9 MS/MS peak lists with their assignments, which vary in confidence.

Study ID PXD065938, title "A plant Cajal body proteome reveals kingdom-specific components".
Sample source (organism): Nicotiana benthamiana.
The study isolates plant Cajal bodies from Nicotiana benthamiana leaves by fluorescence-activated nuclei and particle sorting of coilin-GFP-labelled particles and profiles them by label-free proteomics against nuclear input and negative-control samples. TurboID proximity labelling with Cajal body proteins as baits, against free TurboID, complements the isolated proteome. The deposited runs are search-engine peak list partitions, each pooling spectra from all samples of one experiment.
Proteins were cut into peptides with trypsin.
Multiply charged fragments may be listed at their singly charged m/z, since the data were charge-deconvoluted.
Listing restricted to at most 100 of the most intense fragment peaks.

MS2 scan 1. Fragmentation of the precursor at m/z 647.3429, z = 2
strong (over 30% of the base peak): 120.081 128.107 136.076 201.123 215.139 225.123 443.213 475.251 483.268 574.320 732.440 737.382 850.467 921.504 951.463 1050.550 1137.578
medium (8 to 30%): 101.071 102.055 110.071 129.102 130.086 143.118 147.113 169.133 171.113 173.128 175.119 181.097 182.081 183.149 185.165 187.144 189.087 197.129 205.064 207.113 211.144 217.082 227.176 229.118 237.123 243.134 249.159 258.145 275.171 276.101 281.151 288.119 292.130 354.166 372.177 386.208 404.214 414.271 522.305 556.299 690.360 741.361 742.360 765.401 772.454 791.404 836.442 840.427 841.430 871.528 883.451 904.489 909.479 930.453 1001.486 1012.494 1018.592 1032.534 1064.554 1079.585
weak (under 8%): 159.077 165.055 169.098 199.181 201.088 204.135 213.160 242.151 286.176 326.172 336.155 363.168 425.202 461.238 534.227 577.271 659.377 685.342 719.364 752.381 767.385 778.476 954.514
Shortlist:
#1 EIEAIIDYQAK as its M+1 isotope | 95%
Source protein: Uncharacterized protein LOC142176421 (LOC142176421, A0AC58TSH6); Position in protein: 156-166; Precursor neutral mass: 1292.671 Da (M+1 peak)
Explained peaks: 101.071 immonium Q, 102.055 a1, 129.102 y1-H2O, 130.086 y1-NH3, 136.076 immonium Y, 147.113 y1, 201.123 y2-NH3, 215.139 a2, 225.123 b2-H2O, 243.134 b2, 354.166 b3-H2O, 363.168 int YQA, 372.177 b3, 425.202 b4-H2O, 443.213 b4, 556.299 b5, 737.382 y6, 850.467 y7, 921.504 y8, 1032.534 y9-H2O, 1050.550 y9

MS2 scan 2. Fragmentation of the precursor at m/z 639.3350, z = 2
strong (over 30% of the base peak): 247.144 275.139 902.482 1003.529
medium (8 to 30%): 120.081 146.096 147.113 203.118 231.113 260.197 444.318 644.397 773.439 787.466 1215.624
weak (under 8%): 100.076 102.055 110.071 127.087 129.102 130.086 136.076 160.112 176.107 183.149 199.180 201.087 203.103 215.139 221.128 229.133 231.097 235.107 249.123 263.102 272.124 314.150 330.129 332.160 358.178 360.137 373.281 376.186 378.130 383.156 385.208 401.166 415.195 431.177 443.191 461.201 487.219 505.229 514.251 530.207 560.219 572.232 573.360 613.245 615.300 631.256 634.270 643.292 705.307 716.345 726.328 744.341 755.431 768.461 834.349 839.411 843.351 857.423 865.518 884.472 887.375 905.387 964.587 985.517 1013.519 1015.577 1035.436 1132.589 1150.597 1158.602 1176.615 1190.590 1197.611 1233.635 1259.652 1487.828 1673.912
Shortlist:
#1 [Delta:H(2)C(2)]-TFTEEAEALLK | 40%
#2 none of these | 60%
Precursor neutral mass: 1276.655 Da
Explained peaks: 100.076 a1, 102.055 immonium E, 120.081 immonium F, 129.102 y1-H2O, 130.086 y1-NH3, 147.113 y1, 201.087 int EA, 203.103 int TE-CO, 221.128 int FT-CO, 231.097 int TE, 231.113 int FT-H2O, 247.144 a2, 249.123 int FT, 260.197 y2, 272.124 int AEA, 275.139 b2, 330.129 int EEA, 358.178 b3-H2O, 360.137 int TEE, 373.281 y3, 376.186 b3, 385.208 int AEAL, 401.166 int EAEA, 431.177 int TEEA, 444.318 y4, 487.219 b4-H2O, 505.229 b4, 573.360 y5, 634.270 b5, 644.397 y6, 705.307 b6, 755.431 y7-H2O, 773.439 y7, 834.349 b7, 884.472 y8-H2O, 887.375 b8-H2O, 902.482 y8, 905.387 b8, 985.517 y9-H2O, 1003.529 y9, 1132.589 y10-H2O, 1150.597 y10

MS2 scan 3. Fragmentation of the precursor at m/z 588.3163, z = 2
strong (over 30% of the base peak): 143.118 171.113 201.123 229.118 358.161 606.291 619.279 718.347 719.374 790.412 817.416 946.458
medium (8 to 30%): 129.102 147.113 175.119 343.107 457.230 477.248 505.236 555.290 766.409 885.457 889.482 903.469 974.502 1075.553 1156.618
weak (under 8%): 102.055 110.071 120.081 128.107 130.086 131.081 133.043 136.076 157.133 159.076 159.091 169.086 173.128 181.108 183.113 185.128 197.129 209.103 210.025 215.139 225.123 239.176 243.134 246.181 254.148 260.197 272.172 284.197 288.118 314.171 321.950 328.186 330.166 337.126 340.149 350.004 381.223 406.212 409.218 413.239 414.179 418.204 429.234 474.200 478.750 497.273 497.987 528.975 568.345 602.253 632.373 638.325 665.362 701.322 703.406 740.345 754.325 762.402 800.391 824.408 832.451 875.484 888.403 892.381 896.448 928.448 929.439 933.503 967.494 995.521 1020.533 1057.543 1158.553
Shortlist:
#1 VTAHTTEFIR as its M+1 isotope | 99%
Precursor neutral mass: 1174.618 Da (M+1 peak)
Explained peaks: 102.055 immonium E, 110.071 immonium H, 120.081 immonium F, 173.128 a2, 175.119 y1, 183.113 b2-H2O, 201.123 b2, 254.148 b3-H2O, 381.223 a4, 409.218 b4, 478.750 y8-H2O++, 665.362 y5, 766.409 y6, 885.457 y7-H2O, 903.469 y7, 974.502 y8, 1057.543 y9-H2O, 1075.553 y9

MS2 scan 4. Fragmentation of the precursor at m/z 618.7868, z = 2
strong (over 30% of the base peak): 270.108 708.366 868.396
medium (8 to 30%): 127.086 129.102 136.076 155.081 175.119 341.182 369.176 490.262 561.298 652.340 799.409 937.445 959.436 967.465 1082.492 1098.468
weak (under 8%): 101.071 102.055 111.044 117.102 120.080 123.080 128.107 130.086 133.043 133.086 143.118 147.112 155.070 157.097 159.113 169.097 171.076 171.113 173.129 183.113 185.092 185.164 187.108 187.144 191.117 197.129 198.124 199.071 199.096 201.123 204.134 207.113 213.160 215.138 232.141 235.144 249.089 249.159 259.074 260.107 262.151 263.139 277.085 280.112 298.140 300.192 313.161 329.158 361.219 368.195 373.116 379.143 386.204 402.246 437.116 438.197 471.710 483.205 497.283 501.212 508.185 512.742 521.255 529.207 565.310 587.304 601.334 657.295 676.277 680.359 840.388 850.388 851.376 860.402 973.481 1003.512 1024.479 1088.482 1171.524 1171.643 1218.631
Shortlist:
#1 [Delta:H(2)C(2)]-AGDVC[Carbamidomethyl]FAEVSR | 90%
Precursor neutral mass: 1235.559 Da
Explained peaks: 102.055 immonium E, 120.080 immonium F, 127.086 a2, 133.043 immonium C(cam), 155.081 b2, 159.113 int VS-CO, 169.097 int VS-H2O, 175.119 y1, 187.108 int VS, 260.107 int VC[Carbamidomethyl], 262.151 y2, 270.108 b3, 341.182 a4, 361.219 y3, 369.176 b4, 379.143 int C[Carbamidomethyl]FA, 490.262 y4, 501.212 a5, 508.185 int C[Carbamidomethyl]FAE, 529.207 b5, 561.298 y5, 676.277 b6, 708.366 y6, 850.388 y7-H2O, 851.376 y7-NH3, 868.396 y7, 967.465 y8, 1082.492 y9

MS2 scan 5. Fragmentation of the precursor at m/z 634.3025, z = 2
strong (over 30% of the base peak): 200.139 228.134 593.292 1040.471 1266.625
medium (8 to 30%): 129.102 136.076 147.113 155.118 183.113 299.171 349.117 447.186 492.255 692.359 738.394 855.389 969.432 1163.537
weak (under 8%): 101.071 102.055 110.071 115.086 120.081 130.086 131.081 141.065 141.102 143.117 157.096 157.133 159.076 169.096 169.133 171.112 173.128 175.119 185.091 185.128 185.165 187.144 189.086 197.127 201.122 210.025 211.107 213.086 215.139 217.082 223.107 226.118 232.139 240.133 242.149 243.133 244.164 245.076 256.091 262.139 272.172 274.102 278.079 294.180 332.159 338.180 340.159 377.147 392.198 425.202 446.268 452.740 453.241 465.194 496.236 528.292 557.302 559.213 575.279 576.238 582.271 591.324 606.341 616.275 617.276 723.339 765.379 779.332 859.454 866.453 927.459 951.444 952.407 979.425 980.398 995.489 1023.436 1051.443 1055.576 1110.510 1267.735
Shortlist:
#1 NIANM[Dioxidation]VPAYDK | 90%
Precursor neutral mass: 1266.590 Da
Explained peaks: 129.102 y1-H2O, 130.086 y1-NH3, 136.076 immonium Y, 141.102 int PA-CO, 147.113 y1, 157.133 int IA-CO, 169.096 int PA, 169.133 int VP-CO, 185.128 int IA, 197.127 int VP, 200.139 a2, 211.107 b2-NH3, 228.134 b2, 262.139 y2, 278.079 int NM[Dioxidation], 299.171 b3, 332.159 int PAY, 349.117 int ANM[Dioxidation], 377.147 int NM[Dioxidation]V, 425.202 y3, 447.186 int PAYD, 496.236 y4, 559.213 b5-NH3, 575.279 y5-H2O, 576.238 b5, 593.292 y5, 692.359 y6, 855.389 y7, 952.407 y8-NH3, 969.432 y8, 1023.436 y9-NH3, 1040.471 y9

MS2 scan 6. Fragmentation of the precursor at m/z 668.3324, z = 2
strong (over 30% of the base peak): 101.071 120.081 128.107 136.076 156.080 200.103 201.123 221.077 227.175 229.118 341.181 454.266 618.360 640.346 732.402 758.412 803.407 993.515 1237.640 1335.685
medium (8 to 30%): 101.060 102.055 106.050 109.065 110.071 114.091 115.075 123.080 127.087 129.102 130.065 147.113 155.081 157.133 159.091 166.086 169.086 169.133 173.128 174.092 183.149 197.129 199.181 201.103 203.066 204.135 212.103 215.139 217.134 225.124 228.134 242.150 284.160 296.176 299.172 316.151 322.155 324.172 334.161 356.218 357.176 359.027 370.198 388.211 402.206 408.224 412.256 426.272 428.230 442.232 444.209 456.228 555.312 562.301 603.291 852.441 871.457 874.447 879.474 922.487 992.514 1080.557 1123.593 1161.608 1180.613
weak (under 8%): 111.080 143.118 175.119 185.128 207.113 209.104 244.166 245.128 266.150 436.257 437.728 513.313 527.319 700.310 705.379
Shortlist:
#1 [Acetyl]-IQGIWYAQLDS | 75%
#2 none of these | 25%
Precursor neutral mass: 1334.650 Da
Explained peaks: 101.071 immonium Q, 106.050 y1, 128.107 a1, 136.076 immonium Y, 159.091 immonium W, 203.066 y2-H2O, 221.077 y2, 266.150 b2-H2O, 284.160 b2, 299.172 int QGI, 316.151 y3-H2O, 334.161 y3, 341.181 b3, 357.176 int QLD, 426.272 a4, 436.257 b4-H2O, 444.209 y4-H2O, 454.266 b4, 640.346 b5, 803.407 b6, 874.447 b7

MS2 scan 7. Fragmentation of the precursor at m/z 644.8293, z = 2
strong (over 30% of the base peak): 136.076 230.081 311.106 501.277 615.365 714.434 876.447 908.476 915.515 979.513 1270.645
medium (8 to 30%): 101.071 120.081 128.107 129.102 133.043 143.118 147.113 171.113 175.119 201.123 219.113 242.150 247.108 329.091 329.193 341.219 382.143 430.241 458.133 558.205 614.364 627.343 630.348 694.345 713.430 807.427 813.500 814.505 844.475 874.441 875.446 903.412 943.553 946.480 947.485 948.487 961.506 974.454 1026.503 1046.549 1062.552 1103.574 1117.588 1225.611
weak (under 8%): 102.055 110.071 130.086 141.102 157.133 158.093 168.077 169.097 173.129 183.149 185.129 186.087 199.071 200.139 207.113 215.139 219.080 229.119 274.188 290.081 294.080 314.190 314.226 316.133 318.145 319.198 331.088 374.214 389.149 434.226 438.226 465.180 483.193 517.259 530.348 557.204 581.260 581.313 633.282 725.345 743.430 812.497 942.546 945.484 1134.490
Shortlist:
#1 QGC[Carbamidomethyl]EVVIATPGR as its M+2 isotope | 90%
Precursor neutral mass: 1287.644 Da (M+2 peak)
Explained peaks: 101.071 a1, 102.055 immonium E, 133.043 immonium C(cam), 158.093 a2, 168.077 b2-H2O, 175.119 y1, 186.087 b2, 329.091 b3-NH3, 329.193 y3, 430.241 y4, 458.133 b4-NH3, 501.277 y5, 557.204 b5-NH3, 558.205 b5-NH3 M+1, 614.364 y6, 615.365 y6 M+1, 713.430 y7, 714.434 y7 M+1, 812.497 y8, 813.500 y8 M+1, 814.505 y8 M+2

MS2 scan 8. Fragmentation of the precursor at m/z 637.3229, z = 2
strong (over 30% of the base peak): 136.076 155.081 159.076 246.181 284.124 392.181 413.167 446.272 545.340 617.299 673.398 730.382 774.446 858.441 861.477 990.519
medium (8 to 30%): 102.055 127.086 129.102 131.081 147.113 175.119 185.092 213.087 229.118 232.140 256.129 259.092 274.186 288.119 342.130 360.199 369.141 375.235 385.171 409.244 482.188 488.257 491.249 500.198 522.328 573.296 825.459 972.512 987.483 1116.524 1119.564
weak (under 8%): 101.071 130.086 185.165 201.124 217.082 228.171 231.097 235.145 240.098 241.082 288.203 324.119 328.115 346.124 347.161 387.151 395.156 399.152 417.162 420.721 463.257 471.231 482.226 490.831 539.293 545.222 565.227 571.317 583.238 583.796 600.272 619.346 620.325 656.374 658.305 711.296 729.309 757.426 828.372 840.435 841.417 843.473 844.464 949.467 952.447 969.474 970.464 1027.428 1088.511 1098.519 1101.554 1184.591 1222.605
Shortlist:
#1 [Delta:H(2)C(2)]-AGEESTQVATVR | 85%
#2 none of these | 15%
Source protein: Protein TIC 62, chloroplastic (LOC104224400, A0A1U7WAS8); Position in protein: 437-448; Precursor neutral mass: 1272.631 Da
Explained peaks: 101.071 immonium Q, 102.055 immonium E, 127.086 a2, 155.081 b2, 175.119 y1, 201.124 int TV, 217.082 int ES, 231.097 int EE-CO, 241.082 int EE-H2O, 256.129 a3, 259.092 int EE, 274.186 y2, 284.124 b3, 328.115 int EES-H2O, 346.124 int EES, 375.235 y3, 385.171 a4, 395.156 b4-H2O, 413.167 b4, 446.272 y4, 482.188 b5-H2O, 500.198 b5, 545.340 y5, 583.238 b6-H2O, 656.374 y6-NH3, 673.398 y6, 711.296 b7-H2O, 729.309 b7, 757.426 y7-NH3, 774.446 y7, 828.372 b8, 843.473 y8-H2O, 861.477 y8, 972.512 y9-H2O, 990.519 y9, 1101.554 y10-H2O, 1119.564 y10

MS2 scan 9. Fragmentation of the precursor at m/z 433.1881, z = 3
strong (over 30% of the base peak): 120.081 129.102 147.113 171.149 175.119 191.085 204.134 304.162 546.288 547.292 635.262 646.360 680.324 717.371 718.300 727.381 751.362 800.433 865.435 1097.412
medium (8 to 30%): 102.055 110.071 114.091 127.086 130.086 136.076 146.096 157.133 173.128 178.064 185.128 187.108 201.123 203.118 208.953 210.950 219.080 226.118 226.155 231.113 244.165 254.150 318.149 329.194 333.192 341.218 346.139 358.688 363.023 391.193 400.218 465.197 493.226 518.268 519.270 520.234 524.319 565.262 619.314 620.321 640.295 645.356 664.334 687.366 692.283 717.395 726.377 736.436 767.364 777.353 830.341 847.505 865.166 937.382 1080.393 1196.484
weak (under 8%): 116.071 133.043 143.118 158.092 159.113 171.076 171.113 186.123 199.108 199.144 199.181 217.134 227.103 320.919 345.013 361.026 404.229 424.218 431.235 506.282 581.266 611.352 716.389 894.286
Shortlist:
#1 VVC[Carbamidomethyl]C[Carbamidomethyl]HFSSDGK as its M+2 isotope | 90%
Precursor neutral mass: 1296.542 Da (M+2 peak)
Explained peaks: 110.071 immonium H, 120.081 immonium F, 129.102 y1-H2O, 130.086 y1-NH3, 133.043 immonium C(cam), 147.113 y1, 171.149 a2, 186.123 y2-H2O, 187.108 y2-NH3, 199.144 b2, 204.134 y2, 493.226 y5, 640.295 y6, 777.353 y7, 937.382 y8, 1080.393 y9-NH3, 1097.412 y9, 1196.484 y10